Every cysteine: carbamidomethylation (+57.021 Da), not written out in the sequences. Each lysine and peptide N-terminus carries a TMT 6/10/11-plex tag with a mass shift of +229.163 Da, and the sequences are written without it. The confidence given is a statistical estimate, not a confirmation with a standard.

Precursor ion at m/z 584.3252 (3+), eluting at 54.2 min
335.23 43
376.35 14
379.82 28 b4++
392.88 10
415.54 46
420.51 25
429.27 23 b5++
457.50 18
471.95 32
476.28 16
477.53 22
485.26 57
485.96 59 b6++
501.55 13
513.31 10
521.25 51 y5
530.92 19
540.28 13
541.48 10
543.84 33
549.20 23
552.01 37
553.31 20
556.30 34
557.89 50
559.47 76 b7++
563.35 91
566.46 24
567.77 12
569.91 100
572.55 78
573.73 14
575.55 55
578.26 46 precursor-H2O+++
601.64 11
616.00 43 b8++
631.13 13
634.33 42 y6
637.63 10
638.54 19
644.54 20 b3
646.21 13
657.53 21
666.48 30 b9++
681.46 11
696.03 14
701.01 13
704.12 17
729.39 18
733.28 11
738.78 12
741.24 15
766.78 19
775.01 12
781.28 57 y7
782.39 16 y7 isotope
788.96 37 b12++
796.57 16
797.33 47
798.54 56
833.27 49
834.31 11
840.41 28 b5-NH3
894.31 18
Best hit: ERENVLFLTSGTR - almost certain, 99%
PTMs: only the fixed ones | Elemental formula: C73[13C]4H128N21[15N]O24 | Theoretical neutral mass: 1749.9576 Da | Matched intensity: 29% | Source protein: Ensconsin (MAP7, Q14244) | Order not fixed by the main ion series: E1-E3, S10-T12

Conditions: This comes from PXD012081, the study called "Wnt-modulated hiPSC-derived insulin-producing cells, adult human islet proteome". The sample was obtained from Homo sapiens. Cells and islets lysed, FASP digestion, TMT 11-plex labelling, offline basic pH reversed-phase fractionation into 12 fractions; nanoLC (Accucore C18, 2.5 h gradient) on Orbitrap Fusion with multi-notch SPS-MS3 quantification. Experimental condition: run type: fraction series; material: hiPSC-derived pancreatic endocrine cells and adult pancreatic islets (mixed in TMT pool); extract: basic pH reversed-phase peptide fraction. The peptides result from digestion with trypsin. The instrument was Orbitrap Fusion, and the fragmentation method was CID. Fragment masses are of low resolution, good to about 0.5 m/z.